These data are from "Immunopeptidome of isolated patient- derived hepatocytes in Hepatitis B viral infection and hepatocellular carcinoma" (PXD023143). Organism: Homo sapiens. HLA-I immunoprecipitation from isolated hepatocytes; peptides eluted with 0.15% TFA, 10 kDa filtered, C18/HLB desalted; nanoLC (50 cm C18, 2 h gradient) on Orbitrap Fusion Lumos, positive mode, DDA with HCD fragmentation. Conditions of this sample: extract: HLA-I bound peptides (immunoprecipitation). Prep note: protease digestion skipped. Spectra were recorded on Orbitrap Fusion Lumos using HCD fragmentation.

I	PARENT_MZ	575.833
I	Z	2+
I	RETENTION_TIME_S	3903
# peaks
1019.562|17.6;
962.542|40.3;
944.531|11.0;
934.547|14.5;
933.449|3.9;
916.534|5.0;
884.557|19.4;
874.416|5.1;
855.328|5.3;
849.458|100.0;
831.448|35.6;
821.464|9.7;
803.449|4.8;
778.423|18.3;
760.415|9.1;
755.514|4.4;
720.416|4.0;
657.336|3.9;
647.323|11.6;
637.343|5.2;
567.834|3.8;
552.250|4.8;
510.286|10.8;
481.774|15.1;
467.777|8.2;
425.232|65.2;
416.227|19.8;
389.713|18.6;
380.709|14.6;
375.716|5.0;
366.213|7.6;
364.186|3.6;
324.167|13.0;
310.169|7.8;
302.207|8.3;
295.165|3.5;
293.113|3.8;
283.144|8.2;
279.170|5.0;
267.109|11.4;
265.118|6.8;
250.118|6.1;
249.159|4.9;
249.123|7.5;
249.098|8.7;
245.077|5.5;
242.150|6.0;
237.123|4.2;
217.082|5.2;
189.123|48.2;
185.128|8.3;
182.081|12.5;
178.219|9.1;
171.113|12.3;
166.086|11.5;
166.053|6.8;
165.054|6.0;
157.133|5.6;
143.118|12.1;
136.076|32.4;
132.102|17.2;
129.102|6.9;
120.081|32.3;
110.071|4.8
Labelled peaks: y1 at 132.102 | y2 at 189.123 | y3 at 302.207 | y7 at 755.514 | y8 at 884.557 | b2 at 267.109 | b4 at 552.250 | b6 at 778.423 | b6++ at 389.713 | b7 at 849.458 | b7++ at 425.232 | b8 at 962.542 | b8++ at 481.774 | b9 at 1019.562 | b9++ at 510.286 | y2-H2O at 171.113 | b2-H2O at 249.098 | b5-H2O at 647.323 | b5-H2O++ at 324.167 | b6-H2O at 760.415 | b6-H2O++ at 380.709 | b7-H2O at 831.448 | b7-H2O++ at 416.227 | b8-H2O at 944.531 | a7 at 821.464 | a8 at 934.547 | LA-CO internal at 157.133 | LA internal at 185.128 | AIG internal at 242.150 | H immonium at 110.071
Candidate: EHERILAIGL
Confidence in the match: firm
Modified residues: none; Chemical formula: C51H87N15O15; Theoretical neutral mass: 1149.6506 Da; Intensity explained: 69%; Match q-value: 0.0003; Taxon: Homo sapiens; Neutral mass: 1149.651 Da; Residues the ladder does not order: E1-H2